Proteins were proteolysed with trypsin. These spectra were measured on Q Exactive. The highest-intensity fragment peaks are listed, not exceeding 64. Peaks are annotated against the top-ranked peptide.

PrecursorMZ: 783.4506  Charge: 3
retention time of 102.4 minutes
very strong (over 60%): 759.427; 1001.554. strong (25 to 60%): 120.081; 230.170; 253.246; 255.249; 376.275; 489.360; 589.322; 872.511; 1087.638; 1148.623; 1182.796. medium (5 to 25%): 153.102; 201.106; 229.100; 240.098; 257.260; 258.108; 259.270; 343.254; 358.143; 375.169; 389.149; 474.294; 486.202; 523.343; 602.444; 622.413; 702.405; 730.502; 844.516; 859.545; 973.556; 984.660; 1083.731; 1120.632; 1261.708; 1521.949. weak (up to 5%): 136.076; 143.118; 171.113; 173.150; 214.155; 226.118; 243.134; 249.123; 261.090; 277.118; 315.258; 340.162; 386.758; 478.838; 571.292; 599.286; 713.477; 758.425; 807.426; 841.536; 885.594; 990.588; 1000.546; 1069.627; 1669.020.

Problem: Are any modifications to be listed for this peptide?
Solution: Yes (a TMT 6/10/11-plex tag on the N-terminus and a TMT 6/10/11-plex tag on K16).

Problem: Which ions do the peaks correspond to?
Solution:
y1+ +K[+229.1629]: 376.275
y2+ +I: 489.360
y3+ +I: 602.444
y4+ +Q: 730.502
y5+ +E: 859.545
y6+ +M: 990.588
y7+ +P: 1087.638
b1+ +[+229.1629]-L: 343.254
b2+ +M: 474.294
b3+ +D: 589.322
b4+ +L: 702.405
b5+ +G: 759.427
b6+ +L: 872.511
b7+ +E: 1001.554
b8+ +F: 1148.623
b9+ +I: 1261.708
y4-NH3+: 713.477
y5-H2O+: 841.536
y6-NH3+: 973.556
y7-H2O+: 1069.627
a1+: 315.258
a6+: 844.516
a8+: 1120.632
LG-CO internal: 143.118
LG internal: 171.113
PM-CO internal: 201.106
PM internal: 229.100
EQ-H2O internal: 240.098
LE internal: 243.134
EF-CO internal: 249.123
EQ internal: 258.108
ME internal: 261.090
EF internal: 277.118
PME internal: 358.143
MEQ internal: 389.149
PMEQ internal: 486.202
PMEQI internal: 599.286
immonium F: 120.081
whole tag: 230.170

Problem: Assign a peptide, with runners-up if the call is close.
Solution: [+229.1629]-LMDLGLEFIPMEQIIK[+229.1629]
Estimated confidence: 99%
Alternatives: none

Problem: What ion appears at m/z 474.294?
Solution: m/z 474.294, ion b2+, the first 2 residues (LM), charge 1+.